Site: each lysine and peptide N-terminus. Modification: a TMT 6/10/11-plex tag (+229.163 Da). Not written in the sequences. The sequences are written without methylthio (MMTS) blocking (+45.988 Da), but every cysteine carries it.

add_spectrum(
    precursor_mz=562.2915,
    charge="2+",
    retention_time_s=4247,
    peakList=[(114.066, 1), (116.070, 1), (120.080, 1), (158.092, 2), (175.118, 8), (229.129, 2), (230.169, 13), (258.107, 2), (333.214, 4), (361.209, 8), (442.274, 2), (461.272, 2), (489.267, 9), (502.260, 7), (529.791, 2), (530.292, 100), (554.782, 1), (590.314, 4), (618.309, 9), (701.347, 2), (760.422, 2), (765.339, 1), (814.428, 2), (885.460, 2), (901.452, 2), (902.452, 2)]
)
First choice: MQEM[Oxidation]IAR
How sure: very high
Alternative assignments: nothing close
PTMs: oxidation on M4; Chemical formula: C43[13C]4H83N12[15N]O14S2; Share of listed intensity explained: 89%; Bond coverage: 5 of 6; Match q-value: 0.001; Neutral mass: 1122.568 Da; Order not fixed by the main ion series: I5-A6
Interpreted peaks: 158.092 (y1-17); 175.118 (y1); 229.129 (y2-17); 230.169 (whole tag); 333.214 (a1); 361.209 (b1); 442.274 (y4-64); 461.272 (a2); 489.267 (b2); 530.292 (precursor-64^2); 590.314 (a3); 618.309 (b3); 701.347 (b4-64); 765.339 (b4); 814.428 (b5-64); 885.460 (b6-64)

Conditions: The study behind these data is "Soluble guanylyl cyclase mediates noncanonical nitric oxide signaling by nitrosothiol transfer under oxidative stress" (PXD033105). Species listed for the study: Mus musculus and Rattus norvegicus. The protease here was trypsin. What were the spectra measured on? Q Exactive HF.